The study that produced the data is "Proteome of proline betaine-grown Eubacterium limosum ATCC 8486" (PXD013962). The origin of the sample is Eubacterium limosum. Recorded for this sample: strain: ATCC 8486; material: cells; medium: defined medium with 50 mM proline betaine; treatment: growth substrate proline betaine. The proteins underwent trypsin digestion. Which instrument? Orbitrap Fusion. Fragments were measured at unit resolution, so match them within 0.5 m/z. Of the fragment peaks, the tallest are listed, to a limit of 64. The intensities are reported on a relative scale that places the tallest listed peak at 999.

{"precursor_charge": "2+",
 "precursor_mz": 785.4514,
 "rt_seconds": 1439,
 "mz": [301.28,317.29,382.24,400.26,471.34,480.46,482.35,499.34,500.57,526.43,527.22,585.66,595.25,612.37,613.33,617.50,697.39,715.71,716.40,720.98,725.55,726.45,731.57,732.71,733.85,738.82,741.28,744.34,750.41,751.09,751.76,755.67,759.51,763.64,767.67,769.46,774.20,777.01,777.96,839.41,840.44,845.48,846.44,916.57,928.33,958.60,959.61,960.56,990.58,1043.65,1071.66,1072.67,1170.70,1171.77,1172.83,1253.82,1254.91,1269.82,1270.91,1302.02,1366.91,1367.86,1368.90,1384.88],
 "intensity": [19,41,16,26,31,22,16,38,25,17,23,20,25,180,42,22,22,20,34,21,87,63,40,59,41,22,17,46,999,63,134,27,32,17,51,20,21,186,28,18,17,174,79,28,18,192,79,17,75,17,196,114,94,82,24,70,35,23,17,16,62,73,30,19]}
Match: GKDVVIINNSNVLGK
Certainty: 99%
Mods: none; Share of listed intensity explained: 43%; Bonds covered: 8 of 14; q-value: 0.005; Protein: Bifunctional protein FolD (folD, A0AAC9QSF5); Protein positions: 159-173; Measured neutral mass: 1568.888 Da; Order taken from the database: G1-D3, S10-V12, L13-K15
Assignments: y3 317.29, y6 617.50, y7 731.57, y8 845.48, y9 958.60, y10 1071.66, y11 1170.70, y12 1269.82, b4 400.26, b5 499.34, b6 612.37, b7 725.55, b12 1253.82, y13-NH3 1367.86, b4-H2O 382.24, b5-NH3 482.35, a5 471.34, b6 isotope 613.33, y8 isotope 846.44, y9 isotope 959.61, y10 isotope 1072.67, y11 isotope 1171.77, b12 isotope 1254.91, y12 isotope 1270.91, y13-NH3 isotope 1368.90